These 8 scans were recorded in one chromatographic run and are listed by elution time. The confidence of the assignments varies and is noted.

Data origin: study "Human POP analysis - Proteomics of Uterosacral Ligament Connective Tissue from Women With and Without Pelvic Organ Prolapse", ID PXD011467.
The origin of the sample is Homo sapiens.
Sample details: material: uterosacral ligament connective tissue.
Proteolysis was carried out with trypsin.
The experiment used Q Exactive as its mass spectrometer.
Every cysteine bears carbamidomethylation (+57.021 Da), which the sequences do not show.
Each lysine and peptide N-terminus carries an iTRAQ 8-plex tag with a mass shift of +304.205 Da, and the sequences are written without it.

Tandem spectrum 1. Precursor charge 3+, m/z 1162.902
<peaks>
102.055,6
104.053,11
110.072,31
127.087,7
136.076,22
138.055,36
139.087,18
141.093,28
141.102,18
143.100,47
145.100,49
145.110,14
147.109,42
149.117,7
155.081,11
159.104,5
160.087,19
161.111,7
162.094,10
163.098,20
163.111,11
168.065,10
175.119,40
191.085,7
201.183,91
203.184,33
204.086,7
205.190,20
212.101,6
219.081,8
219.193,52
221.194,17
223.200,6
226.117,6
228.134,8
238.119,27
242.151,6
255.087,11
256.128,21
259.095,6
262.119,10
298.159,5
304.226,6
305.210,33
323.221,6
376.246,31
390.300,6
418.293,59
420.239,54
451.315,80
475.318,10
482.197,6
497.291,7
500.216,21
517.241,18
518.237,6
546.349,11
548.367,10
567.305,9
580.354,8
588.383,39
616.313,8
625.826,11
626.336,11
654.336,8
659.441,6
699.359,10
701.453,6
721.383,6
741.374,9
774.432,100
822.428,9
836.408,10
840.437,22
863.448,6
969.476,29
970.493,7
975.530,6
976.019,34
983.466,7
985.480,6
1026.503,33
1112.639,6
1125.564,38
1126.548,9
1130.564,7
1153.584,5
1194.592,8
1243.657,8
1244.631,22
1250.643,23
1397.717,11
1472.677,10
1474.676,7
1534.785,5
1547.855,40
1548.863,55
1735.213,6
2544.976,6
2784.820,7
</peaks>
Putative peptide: DFSSVEGVSMEPGTFNVFPCYQ[Deamidated]LHK with an M+2 precursor
Estimated probability: 90%
Peak assignments: 451.315 is y1+ | 420.239 is b1+ | 588.383 is y2+ | 1125.564 is b8+ | 1026.503 is b7+ | 305.210 is tag ion | 110.072 is H immonium | 969.476 is b6+ | 238.119 is internal PGT-H2O | 1250.643 is y7+ | 840.437 is b5+ | 136.076 is Y immonium | 256.128 is internal PGT | 517.241 is internal PGTFN | 625.826 is y7++ | 1397.717 is y8+ | 104.053 is M immonium | 626.336 is a3+ | 1472.677 is b11+ | 699.359 is y8++ | 567.305 is b2+ | 741.374 is b4+ | 822.428 is b5-H2O+ | 1194.592 is b9-H2O+ | 654.336 is b3+ | 497.291 is y5++ | 701.453 is y3+ | 102.055 is E immonium | 1153.584 is y6+

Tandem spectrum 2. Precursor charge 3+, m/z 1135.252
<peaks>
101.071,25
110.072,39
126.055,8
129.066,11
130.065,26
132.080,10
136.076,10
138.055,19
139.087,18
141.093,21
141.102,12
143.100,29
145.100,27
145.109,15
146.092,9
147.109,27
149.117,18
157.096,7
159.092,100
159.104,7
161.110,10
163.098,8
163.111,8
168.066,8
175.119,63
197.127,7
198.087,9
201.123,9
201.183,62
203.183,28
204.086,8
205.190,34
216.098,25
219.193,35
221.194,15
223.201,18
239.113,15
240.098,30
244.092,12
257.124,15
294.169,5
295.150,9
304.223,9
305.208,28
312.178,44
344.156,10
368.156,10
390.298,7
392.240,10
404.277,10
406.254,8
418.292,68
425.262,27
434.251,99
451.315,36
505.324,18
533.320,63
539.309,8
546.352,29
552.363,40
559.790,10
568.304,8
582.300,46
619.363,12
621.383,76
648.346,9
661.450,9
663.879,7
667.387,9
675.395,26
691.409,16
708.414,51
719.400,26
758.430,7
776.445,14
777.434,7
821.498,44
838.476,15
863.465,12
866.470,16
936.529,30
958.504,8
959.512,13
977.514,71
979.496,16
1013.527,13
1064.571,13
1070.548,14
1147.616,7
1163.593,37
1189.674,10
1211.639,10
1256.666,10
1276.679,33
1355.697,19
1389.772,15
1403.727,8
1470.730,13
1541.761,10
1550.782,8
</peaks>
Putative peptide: LQETSNWLLSQQQADGSFQDLSPVIHR with an M+2 precursor
Estimated probability: 95%
Peak assignments: 159.092 is W immonium | 621.383 is y5+ | 977.514 is b6+ | 418.292 is b1+ | 175.119 is y1+ | 708.414 is y6+ | 821.498 is y7+ | 312.178 is y2+ | 110.072 is H immonium | 1163.593 is b7+ | 1276.679 is b8+ | 936.529 is y8+ | 546.352 is b2+ | 425.262 is y3+ | 675.395 is b3+ | 101.071 is Q immonium | 216.098 is internal SQ | 1355.697 is y12+ | 1389.772 is b9+ | 257.124 is internal QQ | 776.445 is b4+ | 959.512 is b6-H2O+ | 1470.730 is y13+ | 1064.571 is y9+ | 244.092 is internal QD | 863.465 is b5+ | 1211.639 is y10+ | 344.156 is internal SQQ | 1541.761 is y14+ | 295.150 is y2-NH3+ | 201.123 is internal LS | 198.087 is internal SQ-H2O | 197.127 is internal PV | 390.298 is a1+ | 758.430 is b4-H2O+

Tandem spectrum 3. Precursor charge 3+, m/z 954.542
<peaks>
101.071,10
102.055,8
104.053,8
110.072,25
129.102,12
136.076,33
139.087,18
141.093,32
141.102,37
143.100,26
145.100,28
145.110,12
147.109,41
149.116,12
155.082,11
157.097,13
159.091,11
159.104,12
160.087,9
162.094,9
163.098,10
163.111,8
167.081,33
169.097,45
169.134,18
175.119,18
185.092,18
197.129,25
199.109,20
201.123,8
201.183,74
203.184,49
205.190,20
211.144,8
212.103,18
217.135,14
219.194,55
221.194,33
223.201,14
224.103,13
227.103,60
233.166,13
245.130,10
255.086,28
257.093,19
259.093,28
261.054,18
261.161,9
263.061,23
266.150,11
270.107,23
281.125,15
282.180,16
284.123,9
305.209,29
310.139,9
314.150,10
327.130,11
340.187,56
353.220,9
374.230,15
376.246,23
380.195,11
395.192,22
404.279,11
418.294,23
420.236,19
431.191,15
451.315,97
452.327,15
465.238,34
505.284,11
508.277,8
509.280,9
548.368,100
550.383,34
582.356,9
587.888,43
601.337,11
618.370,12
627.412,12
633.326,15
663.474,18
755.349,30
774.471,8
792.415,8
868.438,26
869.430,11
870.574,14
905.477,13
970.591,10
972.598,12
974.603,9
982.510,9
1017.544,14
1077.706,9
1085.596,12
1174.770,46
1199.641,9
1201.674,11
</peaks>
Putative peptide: ALGVEQDLALPAIAVIGDQSSGK with an M+1 precursor
Estimated probability: 30%
Peak assignments: 451.315 is y1+ | 305.209 is tag ion | 376.246 is b1+ | 1017.544 is b7+ | 627.412 is b4-H2O+ | 1201.674 is b9+ | 101.071 is Q immonium | 982.510 is y7+ | 102.055 is E immonium | 774.471 is b5+

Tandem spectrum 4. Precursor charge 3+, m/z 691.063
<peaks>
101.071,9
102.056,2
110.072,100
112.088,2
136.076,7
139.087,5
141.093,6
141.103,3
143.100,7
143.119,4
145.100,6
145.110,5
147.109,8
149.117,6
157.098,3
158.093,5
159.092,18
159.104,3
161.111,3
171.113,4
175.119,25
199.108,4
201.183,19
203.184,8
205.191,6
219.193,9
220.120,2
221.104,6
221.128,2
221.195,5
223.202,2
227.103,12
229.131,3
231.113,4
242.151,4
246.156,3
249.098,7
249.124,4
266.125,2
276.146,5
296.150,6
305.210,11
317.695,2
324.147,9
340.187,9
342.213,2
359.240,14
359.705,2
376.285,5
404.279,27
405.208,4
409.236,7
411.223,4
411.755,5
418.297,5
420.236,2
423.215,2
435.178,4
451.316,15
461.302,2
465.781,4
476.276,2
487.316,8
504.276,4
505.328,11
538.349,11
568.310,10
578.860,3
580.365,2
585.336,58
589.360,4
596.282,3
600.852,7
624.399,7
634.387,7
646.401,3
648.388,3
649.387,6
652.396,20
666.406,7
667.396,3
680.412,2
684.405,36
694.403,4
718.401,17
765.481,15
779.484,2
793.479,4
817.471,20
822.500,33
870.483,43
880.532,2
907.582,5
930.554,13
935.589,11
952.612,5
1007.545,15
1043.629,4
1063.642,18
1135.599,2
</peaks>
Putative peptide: VTFLGLQHWVPELAR with an M+1 precursor
Estimated probability: 99%
Peak assignments: 110.072 is H immonium | 585.336 is y5+ | 870.483 is y7+ | 684.405 is y6+ | 822.500 is b5+ | 404.279 is b1+ | 175.119 is y1+ | 652.396 is b3+ | 159.092 is W immonium | 1063.642 is b7+ | 765.481 is b4+ | 1007.545 is y8+ | 359.240 is y3+ | 227.103 is internal PE | 935.589 is b6+ | 505.328 is b2+ | 305.210 is tag ion | 568.310 is y9++ | 340.187 is internal PEL | 324.147 is internal HW | 101.071 is Q immonium | 487.316 is b2-H2O+ | 624.399 is a3+ | 634.387 is b3-H2O+ | 600.852 is b8++ | 296.150 is internal HW-CO | 158.093 is y1-NH3+ | 376.285 is a1+ | 249.124 is internal TF | 171.113 is internal LG | 504.276 is y8++ | 143.119 is internal LG-CO | 199.108 is internal PE-CO | 411.223 is internal PELA | 231.113 is internal TF-H2O | 242.151 is internal LQ | 229.131 is y2-NH3+ | 246.156 is y2+ | 112.088 is R-NH3 immonium | 102.056 is E immonium | 1135.599 is y9+ | 266.125 is internal QH | 342.213 is y3-NH3+ | 221.128 is internal TF-CO | 423.215 is internal HWV

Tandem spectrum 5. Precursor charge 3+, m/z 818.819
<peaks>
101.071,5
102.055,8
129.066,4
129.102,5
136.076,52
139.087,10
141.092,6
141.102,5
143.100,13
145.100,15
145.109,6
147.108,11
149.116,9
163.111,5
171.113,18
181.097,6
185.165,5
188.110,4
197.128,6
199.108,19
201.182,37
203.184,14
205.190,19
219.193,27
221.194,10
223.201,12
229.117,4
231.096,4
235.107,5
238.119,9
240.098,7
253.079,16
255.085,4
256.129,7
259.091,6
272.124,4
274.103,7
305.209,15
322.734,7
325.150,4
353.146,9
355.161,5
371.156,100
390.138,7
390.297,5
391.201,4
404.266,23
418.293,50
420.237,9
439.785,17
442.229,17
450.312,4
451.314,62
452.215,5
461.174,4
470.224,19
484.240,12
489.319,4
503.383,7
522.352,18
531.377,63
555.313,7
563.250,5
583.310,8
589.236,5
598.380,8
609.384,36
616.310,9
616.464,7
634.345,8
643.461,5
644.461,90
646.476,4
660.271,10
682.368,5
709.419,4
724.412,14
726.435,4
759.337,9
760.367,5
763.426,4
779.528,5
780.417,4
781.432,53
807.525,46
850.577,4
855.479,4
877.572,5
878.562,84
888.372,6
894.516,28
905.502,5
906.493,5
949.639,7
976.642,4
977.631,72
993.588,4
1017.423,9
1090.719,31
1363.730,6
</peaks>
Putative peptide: LLIYAVLPTGDVIGDSAK with an M+1 precursor
Estimated probability: 99%
Peak assignments: 371.156 is internal PTGD | 644.461 is b3+ | 878.562 is b5+ | 977.631 is b6+ | 531.377 is b2+ | 451.314 is y1+ | 781.432 is y5+ | 136.076 is Y immonium | 418.293 is b1+ | 807.525 is b4+ | 609.384 is y3+ | 1090.719 is b7+ | 894.516 is y6+ | 470.224 is internal PTGDV | 199.108 is internal PT | 522.352 is y2+ | 171.113 is internal AV | 305.209 is tag ion | 724.412 is y4+ | 238.119 is internal PTG-H2O | 583.310 is internal PTGDVI | 274.103 is internal TGD | 256.129 is internal PTG | 616.464 is a3+ | 949.639 is a6+ | 503.383 is a2+ | 1363.730 is y11+ | 181.097 is internal PT-H2O | 682.368 is y11++ | 905.502 is y15++ | 779.528 is a4+ | 390.297 is a1+ | 235.107 is internal YA | 993.588 is y7+ | 272.124 is internal GDV | 763.426 is y5-H2O+

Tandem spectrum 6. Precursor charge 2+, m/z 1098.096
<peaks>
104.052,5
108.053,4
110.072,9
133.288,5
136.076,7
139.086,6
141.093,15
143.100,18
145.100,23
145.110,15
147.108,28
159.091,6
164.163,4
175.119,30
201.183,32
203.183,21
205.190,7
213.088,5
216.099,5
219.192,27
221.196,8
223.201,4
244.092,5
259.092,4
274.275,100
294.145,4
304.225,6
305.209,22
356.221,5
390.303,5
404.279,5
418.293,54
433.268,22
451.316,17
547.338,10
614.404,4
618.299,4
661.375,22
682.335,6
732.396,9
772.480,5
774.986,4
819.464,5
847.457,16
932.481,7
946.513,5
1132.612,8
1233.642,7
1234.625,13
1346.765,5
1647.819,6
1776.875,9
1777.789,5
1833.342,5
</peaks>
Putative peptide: LENWITSLAESQLQTR with an M+2 precursor
Estimated probability: 99%
Peak assignments: 418.293 is b1+ | 175.119 is y1+ | 661.375 is b3+ | 305.209 is tag ion | 847.457 is b4+ | 547.338 is b2+ | 732.396 is y6+ | 1132.612 is y10+ | 932.481 is y8+ | 1233.642 is y11+ | 159.091 is W immonium | 819.464 is a4+ | 390.303 is a1+

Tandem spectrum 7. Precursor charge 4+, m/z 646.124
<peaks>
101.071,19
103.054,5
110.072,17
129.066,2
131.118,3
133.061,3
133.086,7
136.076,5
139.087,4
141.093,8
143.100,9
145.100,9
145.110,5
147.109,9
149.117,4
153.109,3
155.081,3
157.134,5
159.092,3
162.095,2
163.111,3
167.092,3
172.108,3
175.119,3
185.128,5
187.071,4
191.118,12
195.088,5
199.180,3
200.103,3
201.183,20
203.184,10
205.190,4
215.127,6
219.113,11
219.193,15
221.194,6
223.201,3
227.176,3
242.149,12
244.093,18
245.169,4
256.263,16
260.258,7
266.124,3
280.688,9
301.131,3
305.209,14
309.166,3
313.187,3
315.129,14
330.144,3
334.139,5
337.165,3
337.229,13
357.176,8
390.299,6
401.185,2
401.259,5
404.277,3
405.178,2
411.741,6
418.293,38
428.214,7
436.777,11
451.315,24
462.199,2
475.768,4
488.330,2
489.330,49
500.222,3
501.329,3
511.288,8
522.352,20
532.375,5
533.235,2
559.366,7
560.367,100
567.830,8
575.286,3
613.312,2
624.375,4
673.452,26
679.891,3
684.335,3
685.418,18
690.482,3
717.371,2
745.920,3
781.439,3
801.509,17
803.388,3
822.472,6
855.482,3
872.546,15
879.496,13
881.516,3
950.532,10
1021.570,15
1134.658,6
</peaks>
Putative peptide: IAALQAFADQLIAAGHYAK with an M+1 precursor
Estimated probability: 99%
Peak assignments: 560.367 is b3+ | 489.330 is b2+ | 418.293 is b1+ | 673.452 is b4+ | 451.315 is y1+ | 522.352 is y2+ | 101.071 is Q immonium | 244.093 is internal DQ | 685.418 is y3+ | 801.509 is b5+ | 110.072 is H immonium | 872.546 is b6+ | 1021.570 is y7+ | 315.129 is internal ADQ | 305.209 is tag ion | 879.496 is y5+ | 242.149 is internal LQ | 191.118 is internal AF-CO | 219.113 is internal AF | 950.532 is y6+ | 567.830 is y8++ | 357.176 is internal DQL | 511.288 is y7++ | 428.214 is internal ADQL | 822.472 is y4+ | 1134.658 is y8+ | 390.299 is a1+ | 411.741 is y4++ | 532.375 is a3+ | 334.139 is internal FAD | 157.134 is internal AL-CO | 185.128 is internal AL | 136.076 is Y immonium | 195.088 is internal GH | 475.768 is y6++ | 187.071 is internal AD | 624.375 is y9++ | 199.180 is internal LI-CO | 266.124 is internal AGH | 781.439 is y12++ | 200.103 is internal QA | 313.187 is internal ALQ | 679.891 is y10-NH3++ | 745.920 is y11++ | 172.108 is internal QA-CO | 167.092 is internal GH-CO | 227.176 is internal LI | 301.131 is internal HY | 129.066 is internal AG | 405.178 is internal AFAD | 462.199 is internal FADQ

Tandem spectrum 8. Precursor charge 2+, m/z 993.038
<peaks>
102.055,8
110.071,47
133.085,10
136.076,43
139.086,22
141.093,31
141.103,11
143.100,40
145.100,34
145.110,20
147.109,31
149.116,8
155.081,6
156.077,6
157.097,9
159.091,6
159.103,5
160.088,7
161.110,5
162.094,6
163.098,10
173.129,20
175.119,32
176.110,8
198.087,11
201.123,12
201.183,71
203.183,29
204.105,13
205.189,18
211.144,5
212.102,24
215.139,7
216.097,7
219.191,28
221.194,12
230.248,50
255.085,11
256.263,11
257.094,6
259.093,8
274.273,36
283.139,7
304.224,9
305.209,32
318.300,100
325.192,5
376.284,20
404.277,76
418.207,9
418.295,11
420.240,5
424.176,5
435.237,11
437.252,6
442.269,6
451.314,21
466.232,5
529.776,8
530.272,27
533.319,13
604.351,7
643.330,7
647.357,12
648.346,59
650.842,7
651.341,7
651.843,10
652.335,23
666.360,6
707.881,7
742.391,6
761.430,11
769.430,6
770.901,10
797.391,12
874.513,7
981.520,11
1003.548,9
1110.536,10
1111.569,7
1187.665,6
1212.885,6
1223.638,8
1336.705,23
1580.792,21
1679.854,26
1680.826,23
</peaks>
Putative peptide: VEDIIEAINTFPYR with an M+1 precursor
Estimated probability: 99%
Peak assignments: 404.277 is b1+ | 648.346 is b3+ | 136.076 is Y immonium | 305.209 is tag ion | 175.119 is y1+ | 1336.705 is y11+ | 1580.792 is y13+ | 376.284 is a1+ | 533.319 is b2+ | 797.391 is y6+ | 435.237 is y3+ | 761.430 is b4+ | 981.520 is y8+ | 1110.536 is y9+ | 1003.548 is b6+ | 418.207 is y3-NH3+ | 102.055 is E immonium | 1223.638 is y10+ | 874.513 is b5+ | 1187.665 is b8+